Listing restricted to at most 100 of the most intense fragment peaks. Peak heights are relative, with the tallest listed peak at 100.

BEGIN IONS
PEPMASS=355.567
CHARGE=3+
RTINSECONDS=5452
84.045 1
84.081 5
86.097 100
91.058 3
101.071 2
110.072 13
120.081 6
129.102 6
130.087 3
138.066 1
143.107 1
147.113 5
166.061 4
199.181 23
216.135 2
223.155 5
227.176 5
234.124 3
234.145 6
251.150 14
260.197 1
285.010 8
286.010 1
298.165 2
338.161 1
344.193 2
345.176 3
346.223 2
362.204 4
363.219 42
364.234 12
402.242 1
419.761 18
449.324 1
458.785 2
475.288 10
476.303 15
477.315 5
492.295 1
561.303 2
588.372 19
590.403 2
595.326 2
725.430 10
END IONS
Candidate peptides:
1. LLLHLIQSK	99%
PTMs: none
Chemical formula: C50H89N13O12
Theoretical neutral mass: 1063.6754 Da
Bonds covered: 8 of 8
Source protein: BLOC-2 complex member HPS5 (HPS5, Q9UPZ3)
Residues: 1031-1039
Protein's organism: Homo sapiens
Order not shown by the fragments: none
Fragment assignments:
| m/z | ion |
|---|---|
| 84.045 | immonium Q-NH3 |
| 84.081 | immonium K-NH3 |
| 86.097 | immonium L/I |
| 101.071 | immonium Q |
| 110.072 | immonium H |
| 129.102 | y1-H2O |
| 130.087 | y1-NH3 |
| 147.113 | y1 |
| 199.181 | a2 |
| 216.135 | y2-H2O |
| 223.155 | int LH-CO |
| 227.176 | b2 |
| 234.145 | y2 |
| 251.150 | int LH |
| 344.193 | y3-H2O |
| 345.176 | y3-NH3 |
| 362.204 | y3 |
| 363.219 | y6 2+ |
| 364.234 | int LLH |
| 419.761 | y7 2+ |
| 449.324 | a4 |
| 475.288 | y4 |
| 476.303 | y8 2+ |
| 477.315 | b4 |
| 492.295 | int HLIQ |
| 588.372 | y5 |
| 590.403 | b5 |
| 725.430 | y6 |

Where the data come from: organism=Homo sapiens. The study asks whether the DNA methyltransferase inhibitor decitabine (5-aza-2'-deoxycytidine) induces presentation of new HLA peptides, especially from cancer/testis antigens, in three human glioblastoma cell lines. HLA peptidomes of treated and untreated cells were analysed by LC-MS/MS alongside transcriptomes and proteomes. The sample: material: glioblastoma cell line cells. Ion dissociation was performed by HCD.